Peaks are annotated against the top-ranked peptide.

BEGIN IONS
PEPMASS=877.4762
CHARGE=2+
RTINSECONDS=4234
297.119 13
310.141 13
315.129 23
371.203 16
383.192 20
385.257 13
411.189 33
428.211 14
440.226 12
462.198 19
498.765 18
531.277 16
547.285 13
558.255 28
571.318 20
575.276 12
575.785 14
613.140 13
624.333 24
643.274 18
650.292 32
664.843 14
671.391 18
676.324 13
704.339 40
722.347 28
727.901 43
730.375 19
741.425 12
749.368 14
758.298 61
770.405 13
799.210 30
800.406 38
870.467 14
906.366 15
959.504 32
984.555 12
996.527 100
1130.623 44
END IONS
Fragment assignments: 385.257 is y(3) +PIR, 571.318 is y(5) +GE, 741.425 is y(7) +AV, 870.467 is y(8) +E, 1130.623 is y(10) +FL, 727.901 is y(14)^2+, 624.333 is b(7)
First choice: AIDPAGVFLEAVGEPIR
Confidence: high, 90%
Modifications: none; Chemical formula: C80H128N20O24; Calculated monoisotopic mass: 1752.9410 Da; Intensity explained: 18%; Neutral mass: 1752.938 Da; Order taken from the database: A1-D3, P4-V7, F8-L9, A11-V12, G13-E14, P15-R17

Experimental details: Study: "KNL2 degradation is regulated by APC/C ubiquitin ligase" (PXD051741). Material from Arabidopsis thaliana was analysed. The sample: extract: IgG bead affinity purification, in-gel tryptic digest. The peptides result from digestion with trypsin. Run on maXis.